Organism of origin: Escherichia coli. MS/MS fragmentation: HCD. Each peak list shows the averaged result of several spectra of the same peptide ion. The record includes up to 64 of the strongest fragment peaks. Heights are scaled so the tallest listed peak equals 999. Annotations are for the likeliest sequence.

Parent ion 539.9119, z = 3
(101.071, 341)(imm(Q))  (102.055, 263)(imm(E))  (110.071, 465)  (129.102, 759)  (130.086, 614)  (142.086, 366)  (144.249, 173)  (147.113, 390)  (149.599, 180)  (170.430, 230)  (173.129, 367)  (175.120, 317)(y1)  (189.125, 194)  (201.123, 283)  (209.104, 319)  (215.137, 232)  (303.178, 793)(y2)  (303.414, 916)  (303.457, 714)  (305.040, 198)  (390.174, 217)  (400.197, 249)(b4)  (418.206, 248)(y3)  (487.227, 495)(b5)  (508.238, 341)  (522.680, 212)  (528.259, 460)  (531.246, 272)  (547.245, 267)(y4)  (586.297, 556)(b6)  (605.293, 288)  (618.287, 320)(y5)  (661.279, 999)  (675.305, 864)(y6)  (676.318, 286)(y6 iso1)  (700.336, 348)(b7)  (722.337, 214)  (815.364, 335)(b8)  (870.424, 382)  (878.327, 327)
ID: RGGESVNDQGAEDQR
Posterior probability: 0.99
Formula: C61H100N24O28
Bond coverage: 11 of 14
Protein: Chaperone protein ClpB (clpB, P63284)
Position in protein: 144-158
Taxon: Escherichia coli
Order not fixed by the main ion series: R1-E4